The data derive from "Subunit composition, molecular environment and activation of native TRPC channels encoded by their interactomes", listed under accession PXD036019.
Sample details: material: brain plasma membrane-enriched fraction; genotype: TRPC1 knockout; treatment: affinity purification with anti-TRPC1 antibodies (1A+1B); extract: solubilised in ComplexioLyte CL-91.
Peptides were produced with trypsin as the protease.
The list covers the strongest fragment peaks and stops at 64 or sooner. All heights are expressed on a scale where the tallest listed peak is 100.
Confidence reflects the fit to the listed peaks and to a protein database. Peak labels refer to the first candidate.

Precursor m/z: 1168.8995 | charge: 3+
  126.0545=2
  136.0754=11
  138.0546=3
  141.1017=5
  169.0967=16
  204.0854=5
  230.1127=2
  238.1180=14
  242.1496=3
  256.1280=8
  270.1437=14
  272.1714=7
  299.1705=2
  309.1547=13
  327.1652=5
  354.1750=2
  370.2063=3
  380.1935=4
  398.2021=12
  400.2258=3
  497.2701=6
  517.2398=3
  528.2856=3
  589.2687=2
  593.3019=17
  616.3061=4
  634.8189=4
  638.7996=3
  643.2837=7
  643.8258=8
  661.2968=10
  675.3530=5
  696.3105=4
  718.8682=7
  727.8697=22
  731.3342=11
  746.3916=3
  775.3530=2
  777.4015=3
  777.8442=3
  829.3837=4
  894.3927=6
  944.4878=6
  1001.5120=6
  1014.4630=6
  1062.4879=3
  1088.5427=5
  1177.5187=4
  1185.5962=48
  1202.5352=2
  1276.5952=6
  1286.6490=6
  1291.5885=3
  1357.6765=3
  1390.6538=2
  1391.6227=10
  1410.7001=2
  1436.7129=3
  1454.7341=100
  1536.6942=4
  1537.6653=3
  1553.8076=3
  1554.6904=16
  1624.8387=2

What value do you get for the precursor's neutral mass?
Mass (neutral) 3503.677 Da, computed as (m/z − 1.00728) × 3.

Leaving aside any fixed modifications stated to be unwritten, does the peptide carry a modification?
Yes. What should be reported: carbamidomethylation on C4.

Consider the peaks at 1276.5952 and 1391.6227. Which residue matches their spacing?
They sit 115.0275 apart, and that matches aspartate (D) (residue mass 115.0269).

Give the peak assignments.
272.1714: y2 +PR
400.2258: y3 +Q
528.2856: y4 +Q
675.3530: y5 +F
746.3916: y6 +A
944.4878: y8 +PT
1001.5120: y9 +G
1088.5427: y10 +S
1185.5962: y11 +P
593.3019: y11^2
1286.6490: y12 +T
643.8258: y12^2
1357.6765: y13 +A
1454.7341: y14 +P
727.8697: y14^2
1553.8076: y15 +V
777.4015: y15^2
1624.8387: y16 +A
242.1496: b2 +LQ
299.1705: b3 +G
661.2968: b6 +C[Carbamidomethyl]TT
829.3837: b8 +PA
1014.4630: b10 +GQ
1177.5187: b11 +Y
1276.5952: b12 +V
1391.6227: b13 +D
1554.6904: b14 +Y
634.8189: y12-18^2
1436.7129: y14-18
718.8682: y14-18^2
643.2837: b6-18
1537.6653: b14-17
141.1017: internal PA-28
169.0967: internal PA
230.1127: internal ASA
238.1180: internal PAS-18
256.1280: internal PAS
270.1437: internal TPA
327.1652: internal TPAG
354.1750: internal QQP
398.2021: internal PASAA
497.2701: internal PASAAV
517.2398: internal PAGQY
616.3061: internal PAGQYV
136.0754: Y immonium

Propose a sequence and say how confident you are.
LQGC[Carbamidomethyl]TTPAGQYVDYPASAAVPATPSGPTAFQQPR [0.99]